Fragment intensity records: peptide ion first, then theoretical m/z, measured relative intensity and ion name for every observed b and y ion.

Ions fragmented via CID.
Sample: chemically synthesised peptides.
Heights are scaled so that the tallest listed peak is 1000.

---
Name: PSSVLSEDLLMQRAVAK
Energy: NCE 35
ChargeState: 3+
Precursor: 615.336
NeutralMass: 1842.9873
mzs: [185.0921, 218.1499, 272.1241, 272.6819, 317.2183, 371.1925, 388.2554, 402.2314, 484.2766, 515.3155, 544.3566, 571.3086, 637.3503, 672.4152, 680.8663, 700.3512, 728.8768, 737.4083, 764.3954, 786.9425, 803.4556, 813.9296, 815.3781, 830.4586, 849.4482, 873.9745, 916.5397, 928.4622, 1029.6238, 1041.5463, 1144.6506, 1172.5868, 1456.7465, 1473.8093]
intensities: [38, 30, 47, 5, 14, 57, 19, 30, 84, 233, 90, 79, 51, 38, 484, 39, 52, 591, 86, 232, 51, 37, 89, 1000, 89, 844, 30, 38, 7, 20, 11, 3, 1, 4]
label: ["b2", "y2", "b3", "y5^2", "y3", "b4", "y4", "y7^2", "b5", "y9^2", "y5", "b6", "y11^2", "y6", "y12^2", "b7", "b13^2", "y13^2", "b14^2", "y14^2", "y7", "b15^2", "b8", "y15^2", "b16^2", "y16^2", "y8", "b9", "y9", "b10", "y10", "b11", "b13", "y13"]

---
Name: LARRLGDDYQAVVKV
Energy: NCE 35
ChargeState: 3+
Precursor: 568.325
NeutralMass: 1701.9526
mzs: [171.1184, 173.1284, 185.1284, 246.1812, 249.1690, 258.1812, 305.7110, 322.2105, 334.2217, 341.2296, 345.2496, 391.7352, 444.3181, 449.2487, 461.2556, 497.3307, 515.3552, 530.7803, 547.2798, 594.8096, 610.4147, 630.3282, 643.4138, 667.4362, 679.8624, 729.3966, 782.4631, 793.4441, 795.4415, 806.4771, 897.4901, 921.5040, 1036.5310, 1093.5524, 1259.6492, 1358.7175, 1457.7859]
intensities: [1, 1, 1, 87, 4, 1, 1, 1, 4, 4, 41, 179, 16, 309, 4, 11, 16, 42, 11, 85, 1, 198, 6, 5, 703, 1000, 23, 250, 7, 77, 45, 47, 1, 1, 1, 1, 1]
label: ["b3^2", "y3^2", "b2", "y2", "b4^2", "y5^2", "b5^2", "y6^2", "b6^2", "b3", "y3", "b7^2", "y4", "b8^2", "y8^2", "b4", "y5", "b9^2", "y10^2", "b10^2", "b5", "b11^2", "y6", "b6", "b12^2", "b13^2", "b7", "b14^2", "y14^2", "y7", "b8", "y8", "y9", "y10", "b11", "b12", "b13"]

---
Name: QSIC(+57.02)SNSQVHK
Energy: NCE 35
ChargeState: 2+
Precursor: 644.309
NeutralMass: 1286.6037
mzs: [216.0979, 284.1717, 329.1819, 356.6905, 383.2401, 480.2218, 511.2987, 536.7639, 571.2564, 580.2798, 598.3307, 690.2875, 712.3737, 799.4057, 959.4363, 1004.4466, 1072.5204, 1141.5055, 1159.5525]
intensities: [115, 135, 56, 18, 51, 97, 64, 235, 343, 1000, 421, 102, 88, 212, 145, 79, 190, 120, 126]
label: ["b2", "y2", "b3", "y6^2", "y3", "y8^2", "y4", "y9^2", "b10^2", "y10^2", "y5", "b6", "y6", "y7", "y8", "b9", "y9", "b10", "y10"]

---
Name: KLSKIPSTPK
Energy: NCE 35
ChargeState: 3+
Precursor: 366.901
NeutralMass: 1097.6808
mzs: [147.1128, 173.1103, 229.1603, 242.1863, 244.1656, 265.1526, 285.7023, 321.6947, 329.2183, 334.2287, 345.2133, 377.7447, 385.7422, 428.2686, 429.2582, 432.2453, 457.3133, 476.7949, 485.8002, 529.2980, 570.3973, 642.3821, 667.4501, 754.4822, 770.4771, 855.5298, 857.5091]
intensities: [26, 5, 17, 17, 24, 1000, 230, 232, 48, 38, 28, 6, 29, 34, 192, 54, 195, 65, 797, 678, 154, 39, 6, 1, 6, 2, 1]
label: ["y1", "y3^2", "b4^2", "b2", "y2", "y5^2", "b5^2", "y6^2", "b3", "b6^2", "y3", "b7^2", "y7^2", "b8^2", "y8^2", "y4", "b4", "b9^2", "y9^2", "y5", "b5", "y6", "b6", "b7", "y7", "b8", "y8"]

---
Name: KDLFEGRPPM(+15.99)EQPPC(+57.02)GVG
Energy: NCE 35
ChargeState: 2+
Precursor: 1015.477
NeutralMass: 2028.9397
mzs: [357.2133, 392.1598, 489.2126, 504.2816, 586.2654, 594.2975, 633.3243, 658.8188, 690.3457, 699.3187, 714.3239, 722.8481, 771.3745, 819.9009, 837.3741, 843.3665, 846.4468, 893.9162, 899.9162, 928.4269, 943.4996, 951.4297, 977.9611, 990.4019, 1040.5524, 1087.4547, 1184.5074, 1187.5878, 1316.6304, 1340.6085, 1397.6300, 1444.6890, 1526.6726, 1541.7417, 1638.7944, 1673.7411, 1786.8251, 1798.8251, 1855.8466, 1901.8521]
intensities: [11, 12, 94, 26, 1000, 19, 88, 8, 22, 11, 44, 18, 58, 39, 8, 12, 614, 15, 175, 140, 35, 56, 788, 9, 7, 17, 428, 32, 187, 28, 165, 728, 46, 32, 1, 19, 18, 1, 1, 8]
label: ["b3", "y4", "y5", "b4", "y6", "b10^2", "b5", "b11^2", "b6", "y13^2", "y7", "b12^2", "b13^2", "b14^2", "y15^2", "y8", "b7", "y16^2", "b15^2", "b16^2", "b8", "y17^2", "b17^2", "y9", "b9", "y10", "y11", "b10", "b11", "y12", "y13", "b12", "y14", "b13", "b14", "y15", "y16", "b15", "b16", "y17"]